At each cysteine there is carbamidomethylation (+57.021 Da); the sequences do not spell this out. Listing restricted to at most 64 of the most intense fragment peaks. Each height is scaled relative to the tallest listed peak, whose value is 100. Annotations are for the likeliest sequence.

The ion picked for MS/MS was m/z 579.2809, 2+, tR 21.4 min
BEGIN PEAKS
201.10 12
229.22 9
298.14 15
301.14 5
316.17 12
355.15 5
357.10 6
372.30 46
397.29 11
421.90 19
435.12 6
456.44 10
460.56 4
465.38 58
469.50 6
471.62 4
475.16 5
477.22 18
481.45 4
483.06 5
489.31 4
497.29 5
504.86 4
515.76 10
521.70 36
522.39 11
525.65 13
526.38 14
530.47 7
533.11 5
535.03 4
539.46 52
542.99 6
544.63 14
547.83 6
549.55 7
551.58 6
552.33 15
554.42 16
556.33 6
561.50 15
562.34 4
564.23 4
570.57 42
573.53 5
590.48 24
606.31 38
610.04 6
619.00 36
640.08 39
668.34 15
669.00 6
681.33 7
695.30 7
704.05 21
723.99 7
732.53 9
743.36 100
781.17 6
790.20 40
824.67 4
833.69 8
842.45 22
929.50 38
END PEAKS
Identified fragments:
y4	477.22
y5 +E	606.31
y6 +H	743.36
y6 2+	372.30
y7 +V	842.45
y7 2+	421.90
y8 +S	929.50
y8 2+	465.38
y9 2+ +L	521.70
b2 +DL	229.22
b3 +S	316.17
b5 +VH	552.33
b6 +E	681.33
y8-H2O 2+	456.44
b3-H2O	298.14
b4-H2O	397.29
a2	201.10
precursor-H2O 2+	570.57
Possible sequences:
1. DLSVHESQSR (secure, 99%)
Modifications: none
Formula: C46H76N16O19
Error: -0.0 ppm
Bond coverage: 6 of 9
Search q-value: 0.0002
Measured neutral mass: 1156.547 Da
Residues whose order the peaks leave open: S7-R10

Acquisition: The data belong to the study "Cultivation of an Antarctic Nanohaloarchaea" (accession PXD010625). The study cultivates the Antarctic nanohaloarchaeon Candidatus Nanohaloarchaeum antarcticus and shows it depends on the haloarchaeal host Halorubrum lacusprofundi. Proteomics of an enrichment co-culture rich in the nanohaloarchaeon assessed its metabolic pathways and the very large SPEARE protein. Protein from one culture was separated by gel electrophoresis into molecular-weight slices, and each slice was analysed. Experimental condition: run type: fraction series; organism: Candidatus Nanohaloarchaeum antarcticus with Halorubrum lacusprofundi (enrichment co-culture); material: cells (whole cell protein extract); extract: SDS-PAGE gel slice, in-gel trypsin digest; fraction: gel slice 95-175 kDa. Digestion protease: trypsin. Analysis was carried out on Orbitrap Fusion Lumos. Fragment tolerance: 0.5 m/z.